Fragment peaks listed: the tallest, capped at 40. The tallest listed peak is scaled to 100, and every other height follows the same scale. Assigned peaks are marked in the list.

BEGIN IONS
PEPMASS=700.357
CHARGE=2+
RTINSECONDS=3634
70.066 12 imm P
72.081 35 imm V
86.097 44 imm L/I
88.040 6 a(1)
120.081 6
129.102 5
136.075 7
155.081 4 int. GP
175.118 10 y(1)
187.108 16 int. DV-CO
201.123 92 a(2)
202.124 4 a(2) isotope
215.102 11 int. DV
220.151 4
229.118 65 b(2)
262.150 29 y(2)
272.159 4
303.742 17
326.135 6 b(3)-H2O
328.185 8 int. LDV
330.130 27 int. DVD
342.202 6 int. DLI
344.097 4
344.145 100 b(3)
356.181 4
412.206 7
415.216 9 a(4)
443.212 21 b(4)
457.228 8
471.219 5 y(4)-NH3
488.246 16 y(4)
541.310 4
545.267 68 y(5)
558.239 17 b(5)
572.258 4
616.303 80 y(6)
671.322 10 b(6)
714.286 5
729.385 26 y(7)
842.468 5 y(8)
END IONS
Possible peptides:
#1 DLDVDLIAGPESR	0.99
Modifications: none
Formula: C59H98N16O23
Calculated monoisotopic mass: 1398.6991 Da
Bonds covered: 10 of 12
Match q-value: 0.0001
Protein: Adenine phosphoribosyltransferase (apt, A0A3F3GYN1)
Location: 49-61
Protein's organism: Fructobacillus tropaeoli
Order not fixed by the main ion series: D1-L2, P10-E11

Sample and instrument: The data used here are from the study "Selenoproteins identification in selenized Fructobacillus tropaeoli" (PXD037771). The sample was prepared from Fructobacillus tropaeoli. The study examines how the lactic acid bacterium Fructobacillus tropaeoli CRL 2034 makes selenoproteins. Cells were grown with 0 or 5 ppm selenium, and their cell-free extracts were separated by size-exclusion chromatography with selenium detection by ICP-MS. The main selenium peak was then digested and analysed by shotgun proteomics. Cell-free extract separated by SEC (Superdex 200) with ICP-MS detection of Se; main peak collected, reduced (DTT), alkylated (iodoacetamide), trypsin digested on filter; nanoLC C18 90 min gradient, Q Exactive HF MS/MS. Conditions of this sample: strain: CRL 2034; material: cell-free extract; medium: MRSf; time: 24 h growth; extract: size-exclusion chromatography selenium peak fraction, trypsin digest. Protein cleavage by trypsin. The spectra come from Q Exactive HF, and fragmentation was by HCD.